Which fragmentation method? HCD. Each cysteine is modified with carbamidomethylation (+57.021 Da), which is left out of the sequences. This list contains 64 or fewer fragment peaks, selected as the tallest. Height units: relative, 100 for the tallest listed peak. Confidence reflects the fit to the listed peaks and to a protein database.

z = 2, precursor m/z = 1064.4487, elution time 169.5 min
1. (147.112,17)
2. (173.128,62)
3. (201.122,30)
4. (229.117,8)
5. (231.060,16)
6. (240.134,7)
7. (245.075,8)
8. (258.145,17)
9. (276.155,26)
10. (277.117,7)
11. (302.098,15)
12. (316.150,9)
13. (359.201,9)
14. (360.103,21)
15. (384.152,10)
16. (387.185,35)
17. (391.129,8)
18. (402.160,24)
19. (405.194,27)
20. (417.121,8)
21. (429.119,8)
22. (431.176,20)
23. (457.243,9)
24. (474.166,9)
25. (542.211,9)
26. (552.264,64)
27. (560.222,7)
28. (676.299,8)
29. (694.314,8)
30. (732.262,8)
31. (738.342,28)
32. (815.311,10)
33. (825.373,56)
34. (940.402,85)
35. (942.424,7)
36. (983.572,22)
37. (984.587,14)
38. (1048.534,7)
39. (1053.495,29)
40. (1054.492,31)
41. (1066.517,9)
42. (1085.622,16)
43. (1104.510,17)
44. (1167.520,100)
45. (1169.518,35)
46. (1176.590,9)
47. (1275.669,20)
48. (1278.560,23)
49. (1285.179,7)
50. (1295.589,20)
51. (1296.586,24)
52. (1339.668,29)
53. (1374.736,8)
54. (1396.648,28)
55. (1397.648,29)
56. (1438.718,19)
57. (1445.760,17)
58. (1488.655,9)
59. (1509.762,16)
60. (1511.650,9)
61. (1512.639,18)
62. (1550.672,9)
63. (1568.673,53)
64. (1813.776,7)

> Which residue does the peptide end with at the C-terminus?
Lysine [K].

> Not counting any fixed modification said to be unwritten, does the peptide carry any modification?
No reportable modification.

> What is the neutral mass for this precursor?
With 1.00728 as the proton mass, (m/z − 1.00728) × 2 = 2126.883 Da.

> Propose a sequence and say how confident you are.
#1 SLDDEGDTQNIDSWFEEK, probability 99%

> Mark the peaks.
147.112 = y1 | 173.128 = a2 | 201.122 = b2 | 229.117 = int. LD | 231.060 = int. DD | 245.075 = int. DE | 258.145 = y2-H2O | 276.155 = y2 | 277.117 = int. FE | 302.098 = int. DEG | 316.150 = b3 | 360.103 = int. DDE | 387.185 = y3-H2O | 402.160 = int. GDTQ | 405.194 = y3 | 417.121 = int. DDEG | 431.176 = b4 | 542.211 = b5-H2O | 552.264 = y4 | 560.222 = b5 | 732.262 = b7 | 738.342 = y5 | 815.311 = b8-H2O | 825.373 = y6 | 940.402 = y7 | 1053.495 = y8 | 1054.492 = y8 13C | 1167.520 = y9 | 1278.560 = y10-NH3 | 1295.589 = y10 | 1296.586 = y10 13C | 1396.648 = y11 | 1397.648 = y11 13C | 1511.650 = y12 | 1550.672 = y13-H2O | 1568.673 = y13

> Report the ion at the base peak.
Assignment for m/z 1167.520: y9, i.e. the last 9 residues (NIDSWFEEK), charge 1+.

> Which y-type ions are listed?
y1, y2, y3, y4, y5, y6, y7, y8, y9, y10, y11, y12 and y13.

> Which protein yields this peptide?
Targeting protein for Xklp2 (TPX2, Q9ULW0), residues 21 to 38.

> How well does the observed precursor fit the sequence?
Expected m/z 1064.4531; deviation -4.1 ppm.